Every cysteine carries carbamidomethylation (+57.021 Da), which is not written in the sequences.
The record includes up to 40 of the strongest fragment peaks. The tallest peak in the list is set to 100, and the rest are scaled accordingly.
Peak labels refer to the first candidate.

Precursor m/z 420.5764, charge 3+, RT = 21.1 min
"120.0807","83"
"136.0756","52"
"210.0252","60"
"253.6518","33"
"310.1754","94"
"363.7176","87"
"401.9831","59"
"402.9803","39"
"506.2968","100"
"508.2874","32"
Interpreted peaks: 120.0807 immonium F | 136.0756 immonium Y | 253.6518 y4²⁺ | 310.1754 y2 | 506.2968 y4 | 508.2874 b4
Rank 1: HKLEVFPVYK
Estimated confidence: 0.90
Mods: none | Mass error: -0.0 ppm | Matched intensity: 62% | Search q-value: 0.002 | Precursor neutral mass: 1258.707 Da | Order taken from the database: H1-E4, V5-F6, P7-V8, Y9-K10

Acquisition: Recorded for this sample: material: biological traces on historical clothing; extract: SDS-PAGE single band, trypsin digest. Digestion of the proteins employed trypsin. For these measurements the instrument was Orbitrap Astral.